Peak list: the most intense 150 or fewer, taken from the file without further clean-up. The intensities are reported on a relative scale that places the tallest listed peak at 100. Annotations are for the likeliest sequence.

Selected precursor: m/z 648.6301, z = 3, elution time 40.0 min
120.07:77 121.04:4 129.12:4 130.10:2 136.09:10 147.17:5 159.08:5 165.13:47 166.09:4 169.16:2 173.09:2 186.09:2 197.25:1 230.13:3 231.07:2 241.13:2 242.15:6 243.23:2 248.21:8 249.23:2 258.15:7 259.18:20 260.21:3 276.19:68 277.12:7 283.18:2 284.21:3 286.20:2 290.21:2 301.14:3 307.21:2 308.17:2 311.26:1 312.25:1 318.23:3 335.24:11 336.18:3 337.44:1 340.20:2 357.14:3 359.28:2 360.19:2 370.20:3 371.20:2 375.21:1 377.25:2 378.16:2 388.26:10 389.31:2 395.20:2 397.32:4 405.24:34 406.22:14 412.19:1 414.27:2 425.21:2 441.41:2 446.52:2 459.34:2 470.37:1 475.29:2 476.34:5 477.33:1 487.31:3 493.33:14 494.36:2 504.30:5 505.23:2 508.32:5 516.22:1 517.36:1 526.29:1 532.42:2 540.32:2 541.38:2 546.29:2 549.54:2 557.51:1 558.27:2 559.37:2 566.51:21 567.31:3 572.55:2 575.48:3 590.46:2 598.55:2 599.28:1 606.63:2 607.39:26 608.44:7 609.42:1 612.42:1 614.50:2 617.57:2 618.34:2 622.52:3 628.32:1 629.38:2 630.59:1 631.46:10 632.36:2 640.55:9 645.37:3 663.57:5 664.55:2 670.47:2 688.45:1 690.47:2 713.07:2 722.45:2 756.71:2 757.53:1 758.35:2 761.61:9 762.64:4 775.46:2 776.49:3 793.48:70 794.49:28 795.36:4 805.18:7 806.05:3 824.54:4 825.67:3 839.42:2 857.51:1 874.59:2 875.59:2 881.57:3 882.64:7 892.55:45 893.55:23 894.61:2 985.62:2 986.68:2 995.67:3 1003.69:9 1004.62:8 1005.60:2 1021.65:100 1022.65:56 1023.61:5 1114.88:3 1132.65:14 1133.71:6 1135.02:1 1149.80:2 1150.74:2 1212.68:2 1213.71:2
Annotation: 147.17 y1; 276.19 y2; 405.24 b3; 504.30 b4; 874.59 b7; 1021.65 b8; 388.26 b3-NH3; 487.31 b4-NH3; 1003.69 b8-H2O; 1132.65 b9-H2O; 377.25 a3; 259.18 b2-H2O or y2-NH3; 761.61 b12++ or y12-H2O++; 120.07 F immonium; 389.31 b3-NH3 M+1; 505.23 b4 M+1; 875.59 b7 M+1; 1022.65 b8 M+1; 1133.71 b9-H2O M+1
Peptide call: M(+15.99)EKVQLEFENQEM(+15.99)EK (confidence 0.99)
Calculated mass: 1942.8652 Da | Error: +1.7 ppm | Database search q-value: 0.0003 | Observed mass: 1942.868 Da | Order not shown by the fragments: M1-K3, Q5-E7, E9-M13

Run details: Digestion protease: trypsin. Instrument used: Orbitrap Eclipse. The fragment scans are low resolution (about ±0.5 m/z).